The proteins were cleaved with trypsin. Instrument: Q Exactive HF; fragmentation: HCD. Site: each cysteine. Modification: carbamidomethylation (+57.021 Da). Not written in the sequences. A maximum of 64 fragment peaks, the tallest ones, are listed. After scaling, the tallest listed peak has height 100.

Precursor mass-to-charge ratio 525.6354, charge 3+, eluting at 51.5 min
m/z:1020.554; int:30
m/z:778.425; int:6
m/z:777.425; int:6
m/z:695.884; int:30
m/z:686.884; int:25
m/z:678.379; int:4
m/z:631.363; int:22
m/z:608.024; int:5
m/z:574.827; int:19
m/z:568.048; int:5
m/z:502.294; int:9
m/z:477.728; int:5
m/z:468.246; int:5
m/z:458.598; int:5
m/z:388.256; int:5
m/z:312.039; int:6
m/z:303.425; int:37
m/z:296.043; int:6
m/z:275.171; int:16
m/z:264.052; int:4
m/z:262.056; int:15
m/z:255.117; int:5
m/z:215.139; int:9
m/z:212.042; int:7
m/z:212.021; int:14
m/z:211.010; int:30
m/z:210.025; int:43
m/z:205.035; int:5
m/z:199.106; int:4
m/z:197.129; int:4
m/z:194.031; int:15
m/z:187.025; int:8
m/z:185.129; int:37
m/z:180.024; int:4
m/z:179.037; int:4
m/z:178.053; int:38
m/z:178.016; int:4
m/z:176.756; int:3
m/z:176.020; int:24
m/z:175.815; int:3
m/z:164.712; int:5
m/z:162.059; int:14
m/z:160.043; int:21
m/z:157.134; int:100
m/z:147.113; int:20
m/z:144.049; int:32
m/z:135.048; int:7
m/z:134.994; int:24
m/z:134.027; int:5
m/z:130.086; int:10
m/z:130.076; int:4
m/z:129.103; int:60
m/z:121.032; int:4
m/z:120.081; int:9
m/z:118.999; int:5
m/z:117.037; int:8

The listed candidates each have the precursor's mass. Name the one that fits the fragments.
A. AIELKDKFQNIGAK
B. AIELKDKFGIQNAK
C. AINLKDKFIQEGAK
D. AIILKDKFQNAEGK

Choose A, AIELKDKFQNIGAK. The counts of b and y ions that match are 10 for A, 7 for B, 4 for C and 3 for D.

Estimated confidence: 0.99
Assigned peaks: 147.11 y1+; 275.17 y3+; 388.26 y4+; 502.29 y5+; 777.43 y7+; 1020.55 y9+; 574.83 y10++; 631.36 y11++; 695.88 y12++; 185.13 b2+; 129.10 y1-H2O+; 130.09 y1-NH3+; 686.88 y12-H2O++; 157.13 a2+; 120.08 imm(F)